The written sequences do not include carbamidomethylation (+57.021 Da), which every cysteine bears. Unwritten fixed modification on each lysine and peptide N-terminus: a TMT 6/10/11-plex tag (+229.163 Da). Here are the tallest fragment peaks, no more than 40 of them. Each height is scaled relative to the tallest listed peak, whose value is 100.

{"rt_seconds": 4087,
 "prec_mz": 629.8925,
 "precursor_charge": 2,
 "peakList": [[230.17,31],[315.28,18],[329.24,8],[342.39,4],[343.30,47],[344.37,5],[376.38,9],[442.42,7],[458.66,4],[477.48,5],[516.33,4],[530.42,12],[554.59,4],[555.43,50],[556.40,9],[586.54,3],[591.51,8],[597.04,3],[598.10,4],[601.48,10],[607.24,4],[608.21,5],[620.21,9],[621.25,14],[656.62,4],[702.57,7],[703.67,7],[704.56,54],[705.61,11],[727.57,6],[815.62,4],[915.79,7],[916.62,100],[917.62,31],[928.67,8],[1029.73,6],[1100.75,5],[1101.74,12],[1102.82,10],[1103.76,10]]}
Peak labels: 376.38 y(1); 477.48 y(2); 591.51 y(3); 704.56 y(4); 916.62 y(6); 343.30 b(1); 555.43 b(3); 315.28 a(1); 621.25 parent-H2O++; 556.40 b(3) 13C; 705.61 y(4) 13C; 917.62 y(6) 13C
Peptide: LPDLNTK 95%
PTMs: only the fixed ones | Elemental formula: C51[13C]8H101N11[15N]2O16 | Intensity explained: 64% | Source protein: Large ribosomal subunit protein uL11 (rplK, Q31QK3) | Location: 113-119 | Measured neutral mass: 1257.770 Da | Order not fixed by the main ion series: P2-D3

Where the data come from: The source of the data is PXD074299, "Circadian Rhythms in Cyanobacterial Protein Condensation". The sample is from Synechococcus elongatus PCC 7942 = FACHB-805. Experimental condition: strain: PCC 7942; time: dusk; extract: insoluble pellet fraction. Proteolysis: trypsin. Mass spectrometer Orbitrap Fusion Lumos, fragmentation CID. Fragment masses are of low resolution, good to about 0.5 m/z.